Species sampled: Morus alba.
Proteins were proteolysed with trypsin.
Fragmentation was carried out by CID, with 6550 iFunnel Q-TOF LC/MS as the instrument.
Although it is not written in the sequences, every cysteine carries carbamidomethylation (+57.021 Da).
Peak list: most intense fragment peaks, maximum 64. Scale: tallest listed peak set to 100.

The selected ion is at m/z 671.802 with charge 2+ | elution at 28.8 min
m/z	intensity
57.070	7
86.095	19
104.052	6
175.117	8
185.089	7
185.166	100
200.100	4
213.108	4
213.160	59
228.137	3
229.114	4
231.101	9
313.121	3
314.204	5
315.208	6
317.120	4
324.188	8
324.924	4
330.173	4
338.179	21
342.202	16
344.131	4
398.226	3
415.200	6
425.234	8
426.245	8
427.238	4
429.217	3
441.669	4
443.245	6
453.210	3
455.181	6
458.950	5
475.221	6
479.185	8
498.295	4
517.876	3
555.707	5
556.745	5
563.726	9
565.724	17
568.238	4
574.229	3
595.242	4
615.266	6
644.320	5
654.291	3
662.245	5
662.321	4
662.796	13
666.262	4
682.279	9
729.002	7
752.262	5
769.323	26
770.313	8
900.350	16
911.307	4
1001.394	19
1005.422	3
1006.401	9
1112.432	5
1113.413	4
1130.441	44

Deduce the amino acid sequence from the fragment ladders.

For precursor m/z 671.802 and charge 2+: neutral mass 1341.589 Da.

y ladder, starting at 19.018 for water plus a proton, read from the C-terminus:
y1 175.117: +156.099 = R
y2 338.179: +163.062 = Y
y3 453.210: +115.031 = D
y4 568.238: +115.028 = D
y5 682.279: +114.041 = N
y6 769.323: +87.044 = S
y7 900.350: +131.027 = M
y8 1001.394: +101.044 = T
y9 1130.441: +129.047 = E
MH+ exceeds the last y ion by 212.16, corresponding to a gap, perhaps L/I + V

Reading the b ions from the N-terminus, with a proton (1.007) as the start:
b2 213.160: +212.153 = a gap, perhaps L/I + V
b3 342.202: +129.042 = E
b4 443.245: +101.043 = T
b ion 1005.422: +562.177 = an unassigned stretch
The gap from the last b ion to the whole peptide (MH+, less water) is 319.16, which corresponds to a gap, perhaps R + Y

These singly charged ions give only part of the sequence: [212.153 Da]ETMSNDDYR.

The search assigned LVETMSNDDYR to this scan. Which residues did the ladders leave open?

The gap of 212.153 is LV, calculated 212.152.
The whole peptide comes to 1341.587 Da, against 1341.589 measured.

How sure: 99%
Matched peaks: 86.095 -> imm(L/I), 104.052 -> imm(M), 175.117 -> y1, 185.166 -> a2, 213.160 -> b2, 314.204 -> a3, 324.188 -> b3-H2O, 338.179 -> y2, 342.202 -> b3, 425.234 -> b4-H2O, 441.669 -> y7-H2O++, 443.245 -> b4, 453.210 -> y3, 565.724 -> y9++, 568.238 -> y4, 615.266 -> y10++, 662.796 -> prec-H2O++, 682.279 -> y5, 769.323 -> y6, 900.350 -> y7, 1001.394 -> y8, 1005.422 -> b9, 1112.432 -> y9-H2O, 1113.413 -> y9-NH3, 1130.441 -> y9